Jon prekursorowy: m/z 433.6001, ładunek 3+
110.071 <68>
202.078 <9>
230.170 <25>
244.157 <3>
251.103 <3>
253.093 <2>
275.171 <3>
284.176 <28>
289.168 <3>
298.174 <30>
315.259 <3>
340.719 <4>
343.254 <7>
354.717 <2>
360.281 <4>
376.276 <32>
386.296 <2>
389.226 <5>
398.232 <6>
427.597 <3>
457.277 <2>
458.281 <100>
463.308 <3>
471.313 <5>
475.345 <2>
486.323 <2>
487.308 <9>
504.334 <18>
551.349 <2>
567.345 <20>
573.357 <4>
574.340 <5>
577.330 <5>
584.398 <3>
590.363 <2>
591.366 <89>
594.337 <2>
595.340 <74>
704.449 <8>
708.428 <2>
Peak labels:
- 376.28: y1 +K[+229.1629]
- 504.33: y2 +Q
- 591.37: y3 +S
- 704.45: y4 +I
- 343.25: b1 +[+229.1629]-L
- 458.28: b2 +D
- 595.34: b3 +H
- 298.17: b3(2+)
- 708.43: b4 +I
- 354.72: b4(2+)
- 398.23: b5(2+) +S
- 486.32: y2-H2O
- 487.31: y2-NH3
- 244.16: y2-NH3(2+)
- 573.36: y3-H2O
- 574.34: y3-NH3
- 577.33: b3-H2O
- 289.17: b3-H2O(2+)
- 389.23: b5-H2O(2+)
- 315.26: a1
- 567.35: a3
- 427.60: parent-H2O(3+)
- 253.09: int(DH)
- 110.07: H immonium
- 230.17: tag ion
Sequences that fit: {"[+229.1629]-LDHISQK[+229.1629]": "99%"}
PTMs: a TMT 6/10/11-plex tag on the N-terminus and a TMT 6/10/11-plex tag on K7
Molecular formula: C52[13C]8H101N13[15N]2O16
Matched intensity: 88%

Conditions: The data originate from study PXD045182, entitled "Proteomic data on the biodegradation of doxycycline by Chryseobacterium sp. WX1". Sample origin: Chryseobacterium sp. P567. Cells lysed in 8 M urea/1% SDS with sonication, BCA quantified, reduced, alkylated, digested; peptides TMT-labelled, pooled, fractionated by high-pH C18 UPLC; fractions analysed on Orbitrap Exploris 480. Sample details: strain: WX1; material: cells; time: 24 h; medium: doxycycline degradation medium. Peptides were generated by digestion with trypsin. Fragmentation by HCD; spectra measured on Orbitrap Exploris 480.